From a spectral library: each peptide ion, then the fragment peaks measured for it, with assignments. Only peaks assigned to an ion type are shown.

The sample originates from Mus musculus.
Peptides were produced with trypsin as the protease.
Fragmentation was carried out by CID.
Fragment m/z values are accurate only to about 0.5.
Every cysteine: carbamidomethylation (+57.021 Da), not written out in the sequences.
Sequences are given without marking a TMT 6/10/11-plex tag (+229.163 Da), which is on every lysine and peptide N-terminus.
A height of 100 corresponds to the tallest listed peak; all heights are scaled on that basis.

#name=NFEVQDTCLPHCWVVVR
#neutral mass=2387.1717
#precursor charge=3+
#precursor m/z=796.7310
# & M/Z & height & assignment \\
1 & 373.30 & 4.9 & y3 \\
2 & 472.34 & 5.7 & y4 \\
3 & 527.08 & 63.3 & y8 2+ \\
4 & 620.28 & 32.0 & b3 \\
5 & 658.27 & 12.0 & y5 \\
6 & 659.25 & 5.6 & y5 iso1 \\
7 & 714.16 & 81.9 & y11 2+ \\
8 & 719.35 & 24.9 & b4 \\
9 & 720.26 & 7.9 & b4 iso1 \\
10 & 777.25 & 40.4 & b11-H2O 2+ or b11-NH3 2+ \\
11 & 785.80 & 23.4 & b11 2+ \\
12 & 791.06 & 32.7 & prec-H2O 3+ \\
13 & 818.32 & 26.4 & y6 \\
14 & 847.44 & 13.2 & b5 \\
15 & 955.39 & 7.9 & y7 \\
16 & 962.42 & 44.4 & b6 \\
17 & 963.43 & 19.4 & b6 iso1 \\
18 & 1052.45 & 100.0 & y8 \\
19 & 1053.49 & 58.9 & y8 iso1 \\
20 & 1165.59 & 8.9 & y9 \\
21 & 1166.68 & 5.4 & y9 iso1 \\
22 & 1223.46 & 16.8 & b8 \\
23 & 1224.46 & 9.2 & b8 iso1 \\
24 & 1336.62 & 20.8 & b9 \\
END
Certainty: 0.99

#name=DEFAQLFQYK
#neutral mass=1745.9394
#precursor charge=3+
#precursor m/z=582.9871
# & M/Z & height & assignment \\
1 & 334.27 & 9.9 & y3 2+ \\
2 & 359.02 & 2.4 & y1-NH3 \\
3 & 376.19 & 51.0 & y1 \\
4 & 377.19 & 4.5 & y1 iso1 \\
5 & 407.74 & 19.8 & y4 2+ \\
6 & 467.26 & 68.1 & b6 2+ \\
7 & 539.19 & 55.3 & y2 \\
8 & 540.72 & 100.0 & b7 2+ \\
9 & 604.76 & 20.2 & b8 2+ \\
10 & 650.23 & 4.8 & y3-NH3 \\
11 & 667.17 & 34.4 & y3 \\
12 & 668.12 & 7.1 & y3 iso1 \\
13 & 686.34 & 81.4 & b9 2+ \\
14 & 692.13 & 2.8 & b4 \\
15 & 797.19 & 3.6 & y4-NH3 \\
16 & 814.20 & 10.2 & y4 \\
17 & 815.30 & 2.1 & y4 iso1 \\
18 & 820.17 & 18.2 & b5 \\
19 & 821.30 & 3.5 & b5 iso1 \\
20 & 933.16 & 27.7 & b6 \\
21 & 934.19 & 9.2 & b6 iso1 \\
22 & 1080.46 & 8.2 & b7 \\
END
Certainty: 0.99

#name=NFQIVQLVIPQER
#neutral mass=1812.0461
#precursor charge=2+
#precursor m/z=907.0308
# & M/Z & height & assignment \\
1 & 344.26 & 12.2 & b1 \\
2 & 463.16 & 6.1 & a2 \\
3 & 491.19 & 12.4 & b2 \\
4 & 512.11 & 13.1 & y4-NH3 \\
5 & 529.17 & 100.0 & y4 \\
6 & 530.11 & 10.6 & y4 iso1 \\
7 & 591.25 & 4.7 & a3 \\
8 & 619.19 & 35.0 & b3 \\
9 & 620.15 & 4.3 & b3 iso1 \\
10 & 625.24 & 4.7 & y5-NH3 \\
11 & 626.29 & 2.4 & y5-NH3 iso1 \\
12 & 642.21 & 39.3 & y5 \\
13 & 643.30 & 2.4 & y5 iso1 \\
14 & 704.22 & 6.4 & a4 \\
15 & 732.29 & 42.3 & b4 \\
16 & 741.22 & 22.3 & y6 \\
17 & 742.19 & 2.8 & y6 iso1 \\
18 & 803.46 & 3.5 & a5 \\
19 & 831.24 & 34.3 & b5 \\
20 & 832.32 & 9.9 & b5 iso1 \\
21 & 854.51 & 29.6 & y7 \\
22 & 898.36 & 69.3 & prec-H2O 2+ \\
23 & 959.53 & 38.6 & b6 \\
24 & 964.44 & 3.1 & y8-H2O \\
25 & 982.44 & 32.4 & y8 \\
26 & 1072.48 & 31.2 & b7 \\
27 & 1073.55 & 8.1 & b7 iso1 \\
28 & 1081.63 & 52.1 & y9 \\
29 & 1171.49 & 66.3 & b8 \\
30 & 1172.57 & 14.8 & b8 iso1 \\
31 & 1194.58 & 19.6 & y10 \\
32 & 1195.50 & 6.8 & y10 iso1 \\
33 & 1284.63 & 92.6 & b9 \\
34 & 1285.67 & 11.7 & b9 iso1 \\
35 & 1322.65 & 19.4 & y11 \\
36 & 1323.68 & 6.1 & y11 iso1 \\
37 & 1469.64 & 18.6 & y12 \\
38 & 1470.70 & 6.2 & y12 iso1 \\
39 & 1638.74 & 7.7 & b12 \\
END
Certainty: 0.99

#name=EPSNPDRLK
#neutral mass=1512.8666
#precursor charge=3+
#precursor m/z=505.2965
# & M/Z & height & assignment \\
1 & 323.28 & 74.7 & y3 2+ \\
2 & 359.15 & 29.4 & b1 or y1-NH3 \\
3 & 376.25 & 28.2 & y1 \\
4 & 377.26 & 3.4 & y1 iso1 \\
5 & 420.75 & 14.1 & y5-NH3 2+ or y5-H2O 2+ \\
6 & 429.27 & 7.4 & y5 2+ \\
7 & 489.20 & 25.4 & y2 \\
8 & 490.20 & 7.3 & y2 iso1 \\
9 & 499.33 & 27.8 & prec-H2O 3+ \\
10 & 513.31 & 18.7 & b7 2+ \\
11 & 525.07 & 2.0 & b3-H2O \\
12 & 529.84 & 3.3 & y7 2+ \\
13 & 543.17 & 4.4 & b3 \\
14 & 578.37 & 100.0 & y8 2+ \\
15 & 639.22 & 2.0 & b4-H2O \\
16 & 657.12 & 23.6 & b4 \\
17 & 658.21 & 8.3 & b4 iso1 \\
18 & 869.23 & 26.2 & b6 \\
19 & 870.29 & 5.9 & b6 iso1 \\
END
Certainty: 0.99